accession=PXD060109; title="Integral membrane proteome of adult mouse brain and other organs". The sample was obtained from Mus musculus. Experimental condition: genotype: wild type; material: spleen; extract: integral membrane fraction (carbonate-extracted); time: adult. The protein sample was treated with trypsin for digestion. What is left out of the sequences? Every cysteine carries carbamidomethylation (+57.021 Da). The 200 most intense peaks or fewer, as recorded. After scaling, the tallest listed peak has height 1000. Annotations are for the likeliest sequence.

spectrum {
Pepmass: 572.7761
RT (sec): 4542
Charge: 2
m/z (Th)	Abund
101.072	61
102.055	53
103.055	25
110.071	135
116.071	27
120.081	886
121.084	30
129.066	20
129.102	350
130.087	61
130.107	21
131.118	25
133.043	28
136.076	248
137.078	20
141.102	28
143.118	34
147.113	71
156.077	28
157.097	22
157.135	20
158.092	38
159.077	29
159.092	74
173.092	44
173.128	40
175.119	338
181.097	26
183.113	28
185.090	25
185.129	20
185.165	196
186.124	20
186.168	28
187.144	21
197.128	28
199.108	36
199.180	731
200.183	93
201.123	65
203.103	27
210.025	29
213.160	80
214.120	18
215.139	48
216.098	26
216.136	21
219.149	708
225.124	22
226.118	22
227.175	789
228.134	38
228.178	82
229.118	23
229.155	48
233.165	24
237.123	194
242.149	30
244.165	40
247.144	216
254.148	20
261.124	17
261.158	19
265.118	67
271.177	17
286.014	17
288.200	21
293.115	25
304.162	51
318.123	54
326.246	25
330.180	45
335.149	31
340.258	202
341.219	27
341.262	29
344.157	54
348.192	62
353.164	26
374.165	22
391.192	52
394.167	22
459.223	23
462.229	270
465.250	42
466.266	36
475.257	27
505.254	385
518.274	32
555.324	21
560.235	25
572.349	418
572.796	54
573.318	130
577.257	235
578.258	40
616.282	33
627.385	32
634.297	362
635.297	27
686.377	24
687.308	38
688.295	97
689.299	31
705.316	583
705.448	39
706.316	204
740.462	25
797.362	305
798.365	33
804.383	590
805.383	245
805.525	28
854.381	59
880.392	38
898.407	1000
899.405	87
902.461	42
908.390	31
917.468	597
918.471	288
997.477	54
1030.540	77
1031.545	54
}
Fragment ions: 102.055 is Imm-E; 120.081 is Imm-F; 121.084 is Imm-F iso1; 133.043 is Imm-C(cam); 136.076 is Imm-Y; 137.078 is Imm-Y iso1; 158.092 is y1-NH3; 175.119 is y1; 219.149 is a2; 247.144 is b2; 318.123 is y2-NH3; 330.180 is b3-H2O; 335.149 is y2; 348.192 is b3; 505.254 is y4; 616.282 is y5-H2O; 634.297 is y5; 635.297 is y5 iso1; 797.362 is y6; 798.365 is y6 iso1; 880.392 is y7-H2O; 898.407 is y7; 899.405 is y7 iso1; 997.477 is y8
Peptide call: FVTYEGLCR
Match probability: 99%
Elemental formula: C51H77N13O15S
Calculated mass: 1143.5383 Da
Share of listed intensity explained: 36%
Bonds covered: 7 of 8
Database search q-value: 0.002
Species: Mus musculus
Measured neutral mass: 1143.538 Da
Cleavage: one end was not made by the enzyme
Order not fixed by the main ion series: G6-L7